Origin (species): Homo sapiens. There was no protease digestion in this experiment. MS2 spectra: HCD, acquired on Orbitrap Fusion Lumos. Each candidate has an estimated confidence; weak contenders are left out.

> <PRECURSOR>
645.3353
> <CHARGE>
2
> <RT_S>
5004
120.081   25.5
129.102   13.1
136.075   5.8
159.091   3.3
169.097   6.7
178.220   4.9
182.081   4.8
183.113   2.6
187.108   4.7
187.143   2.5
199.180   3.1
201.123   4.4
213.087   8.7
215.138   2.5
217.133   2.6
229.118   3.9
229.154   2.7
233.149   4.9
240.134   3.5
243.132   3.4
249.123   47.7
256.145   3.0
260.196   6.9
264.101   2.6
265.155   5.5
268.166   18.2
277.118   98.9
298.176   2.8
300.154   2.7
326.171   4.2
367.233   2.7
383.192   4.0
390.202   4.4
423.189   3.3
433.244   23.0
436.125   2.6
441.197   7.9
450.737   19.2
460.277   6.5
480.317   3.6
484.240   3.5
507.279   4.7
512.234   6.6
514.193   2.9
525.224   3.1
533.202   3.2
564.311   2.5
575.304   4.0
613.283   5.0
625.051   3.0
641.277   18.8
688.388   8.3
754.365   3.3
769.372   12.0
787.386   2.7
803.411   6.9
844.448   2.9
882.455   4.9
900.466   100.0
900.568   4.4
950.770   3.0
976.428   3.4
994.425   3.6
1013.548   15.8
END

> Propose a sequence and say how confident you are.
- FEIPDIDAEKL - 99%

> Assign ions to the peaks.
900.466,y8+
277.118,b2+
249.123,a2+
120.081,Imm-F
450.737,y8++
641.277,internal PDIDAE
1013.548,y9+
213.087,internal PD
688.388,y6+
441.197,internal PDID
803.411,y7+
260.196,y2+
512.234,internal PDIDA
460.277,y4+
882.455,y8-H2O+
507.279,y9++
390.202,b3+
201.123,internal DI-CO
326.171,internal IPD
575.304,y5+
229.118,internal DI
243.132,internal EI
300.154,internal IDA
215.138,internal EI-CO

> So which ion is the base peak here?
m/z 900.466, ion y8+, the last 8 residues (PDIDAEKL), charge 1+.

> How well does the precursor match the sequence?
Taking 645.3348 as the calculated m/z, the error equals +0.7 ppm.